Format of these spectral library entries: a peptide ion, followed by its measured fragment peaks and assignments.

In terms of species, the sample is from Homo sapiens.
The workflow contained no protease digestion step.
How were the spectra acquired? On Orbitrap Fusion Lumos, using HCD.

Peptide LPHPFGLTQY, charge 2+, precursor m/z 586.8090
110.071  24.1 [immonium H]
120.081  43.2 [immonium F]
126.091  20.3
129.102  28.8
136.076  93.9 [immonium Y]
159.092  12.2
165.055  39.4
166.053  18.8
166.086  16.5
173.129  13.0
182.081  93.7 [y1]
183.149  11.1 [a2]
201.123  16.3
212.103  14.2 [int TQ-H2O]
228.134  15.0
230.114  31.7 [int TQ]
233.128  12.0
235.119  26.6 [int PH]
247.108  23.3
251.128  12.1
256.093  11.0
292.129  44.7 [y2-H2O]
293.113  73.9 [y2-NH3]
302.171  12.4
310.139  21.2 [y2]
333.109  13.3
334.156  11.3
348.203  51.7 [b3]
361.198  30.4
366.695  13.6
367.722  13.2
373.238  22.6
391.247  15.7
394.161  17.2 [y3-NH3]
409.261  28.8
423.236  23.4 [b8-H2O²⁺]
432.245  11.4 [b8²⁺]
460.266  80.0
464.223  12.0
484.288  15.8
498.271  13.6
504.763  33.0
536.799  39.9
552.292  25.9
635.331  23.6
649.345  40.2 [b6]
712.399  100.0
724.381  13.9
725.383  19.4
732.383  30.1
734.435  29.3 [a7]
762.431  99.4 [b7]
781.398  12.6
819.449  11.9
845.469  76.8 [b8-H2O]
860.447  12.8
863.478  50.4 [b8]
878.449  12.3
910.464  24.2
911.468  31.3
973.523  17.7 [b9-H2O]
991.537  46.0 [b9]
1046.573  25.4
1047.535  25.0
Probability correct: 99%

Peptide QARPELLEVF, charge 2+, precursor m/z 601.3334
120.081  21.7 [immonium F]
123.117  1.4
126.091  1.3
129.102  2.5
132.102  2.1
136.076  6.8
159.091  2.0
166.086  18.6 [y1]
173.128  1.5
178.216  3.7
182.081  2.0
183.113  2.9
183.149  1.5
187.107  1.7
187.144  1.3
201.124  5.2 [int EV-CO]
202.107  3.7
214.154  1.3
215.139  1.5 [int EL-CO]
216.123  2.4
217.097  1.9
219.134  2.9
227.175  1.7 [int LL]
229.118  3.3 [int EV]
235.108  2.1
243.134  3.6 [int EL]
249.159  1.3
263.103  1.6
265.154  16.5 [y2]
321.341  1.4
339.189  2.4 [b6-H2O²⁺]
342.202  1.7 [int LEV]
348.195  4.8 [b6²⁺]
356.204  2.5 [b3]
390.740  2.1
395.733  2.3 [b7-H2O²⁺]
404.737  8.1 [b7²⁺]
446.256  1.9
460.253  13.4 [b8-H2O²⁺]
469.259  8.3 [b8²⁺]
471.260  1.5
514.230  1.4
582.300  6.7 [b5]
653.911  1.4
678.358  7.2 [b6-NH3]
695.383  21.1 [b6]
717.366  6.2
770.957  1.8
773.242  2.1
780.473  4.0 [a7]
791.437  4.7 [b7-NH3]
807.791  1.3
808.468  28.2 [b7]
828.479  1.7
828.974  2.4
872.656  1.4
903.448  1.7
909.511  8.8 [a8]
919.500  4.4 [b8-H2O]
920.487  7.5 [b8-NH3]
937.510  100.0 [b8]
1008.585  4.7 [a9]
1036.579  11.6 [b9]
1067.802  1.4
Probability correct: 99%

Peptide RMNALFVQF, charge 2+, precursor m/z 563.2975
120.081  51.6 [immonium F]
129.102  2.5
131.081  3.0
133.086  2.6
136.076  4.3
138.055  2.6
141.066  2.6
159.076  3.8
166.086  32.5 [y1]
177.999  2.8
178.214  3.2
182.081  4.9
183.076  7.7
187.144  6.6
200.103  17.8
212.103  6.8
215.139  6.8
219.080  4.7
219.149  4.6 [int FV-CO]
223.020  3.6
228.134  11.5 [int VQ]
231.113  7.3
233.165  2.5 [int LF-CO]
247.144  3.3 [int FV]
249.123  2.4
261.126  2.5
261.159  4.1 [int LF]
267.080  3.5
276.134  26.6 [y2-H2O]
277.118  19.4 [y2-NH3]
293.659  3.9 [b5²⁺]
294.145  10.2 [y2]
324.068  5.9
329.150  3.2
332.163  3.8
336.256  8.9
359.139  3.9
367.194  4.4 [b6²⁺]
377.150  3.4
388.099  14.3
409.291  4.1
426.235  3.4
471.138  3.4
473.228  10.6 [b4]
481.205  2.6
489.147  5.3
558.317  6.1 [a5]
586.313  46.0 [b5]
636.216  3.4
705.386  14.3 [a6]
711.385  3.7
720.340  3.0
733.381  100.0 [b6]
769.433  3.1
797.429  7.4
804.455  40.5 [a7]
812.430  22.5
832.450  53.7 [b7]
841.358  3.0
925.514  27.1
932.516  7.2 [a8]
944.497  4.5
960.509  20.5 [b8]
1036.548  3.4
Probability correct: 99%

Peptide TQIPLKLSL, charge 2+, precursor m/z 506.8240
119.082  14.0
120.081  7.6
129.102  8.1
132.102  2.5 [y1]
136.076  2.1
143.118  11.2
165.055  1.2
171.113  2.2
173.129  1.2
182.081  3.0
183.149  2.6 [int IP-CO]
186.087  1.7
195.077  13.4
197.165  1.4
201.124  1.4 [y2-H2O]
202.119  4.2 [a2]
207.113  1.1
211.144  5.4 [int IP]
212.103  4.0 [b2-H2O]
213.087  1.5 [b2-NH3]
214.155  1.2
219.134  3.9 [y2]
230.114  100.0 [b2]
242.186  3.1 [int LK]
260.197  1.1
263.139  3.9
269.113  1.4
298.176  1.7
324.228  1.6 [int IPL]
326.171  1.2 [b3-NH3]
335.729  6.0 [y6²⁺]
339.239  15.6 [int PLK]
343.198  10.2 [b3]
383.265  4.4 [y7-H2O²⁺]
407.266  1.6
434.313  4.3
435.187  1.4
447.295  1.1 [y8-H2O²⁺]
452.323  25.8 [int IPLK]
460.313  11.0 [y4]
467.785  1.2
470.297  1.3
521.345  1.7
539.356  9.5 [int PLKLS]
547.397  2.1
565.408  7.3
573.397  2.9 [y5]
607.345  3.7
634.430  1.7
652.440  7.6 [y6-H2O]
670.450  69.5 [y6]
694.378  7.4
749.456  2.6
765.525  1.4 [y7-H2O]
783.534  25.7 [y7]
794.514  2.4 [b7]
841.446  10.6
881.545  1.3 [b8]
894.565  1.6 [y8-NH3]
Probability correct: 99%